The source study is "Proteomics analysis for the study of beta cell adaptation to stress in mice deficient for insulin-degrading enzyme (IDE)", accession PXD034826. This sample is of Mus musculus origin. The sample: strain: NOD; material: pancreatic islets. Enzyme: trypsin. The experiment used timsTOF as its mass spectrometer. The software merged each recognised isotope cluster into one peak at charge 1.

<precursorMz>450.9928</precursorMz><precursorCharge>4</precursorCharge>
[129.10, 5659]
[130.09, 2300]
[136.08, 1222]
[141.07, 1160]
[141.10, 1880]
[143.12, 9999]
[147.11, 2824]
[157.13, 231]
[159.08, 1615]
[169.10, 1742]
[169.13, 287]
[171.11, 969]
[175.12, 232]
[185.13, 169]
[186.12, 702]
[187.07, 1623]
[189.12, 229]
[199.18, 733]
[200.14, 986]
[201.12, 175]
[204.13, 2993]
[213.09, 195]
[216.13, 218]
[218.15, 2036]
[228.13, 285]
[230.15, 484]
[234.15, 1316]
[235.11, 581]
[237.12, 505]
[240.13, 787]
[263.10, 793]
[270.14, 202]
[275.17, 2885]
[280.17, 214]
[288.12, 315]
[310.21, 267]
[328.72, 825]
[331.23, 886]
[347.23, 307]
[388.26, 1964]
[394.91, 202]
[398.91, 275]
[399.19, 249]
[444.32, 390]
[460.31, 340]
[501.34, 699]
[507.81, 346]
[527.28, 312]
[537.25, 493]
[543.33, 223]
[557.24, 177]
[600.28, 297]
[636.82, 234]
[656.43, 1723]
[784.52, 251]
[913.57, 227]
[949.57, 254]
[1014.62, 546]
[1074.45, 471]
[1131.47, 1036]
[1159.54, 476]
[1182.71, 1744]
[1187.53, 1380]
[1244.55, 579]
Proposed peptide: [Carbamidomethyl]-LGETYKDHENIIIAK - 35%
Measured neutral mass: 1799.942 Da
Peak annotations: 129.10 (y1-H2O) | 130.09 (y1-NH3) | 136.08 (Imm-Y) | 143.12 (a1) | 147.11 (y1) | 171.11 (b1) | 200.14 (a2) | 201.12 (y2-NH3) | 218.15 (y2) | 228.13 (b2) | 288.12 (internal GET) | 331.23 (y3) | 444.32 (y4) | 1244.55 (b10)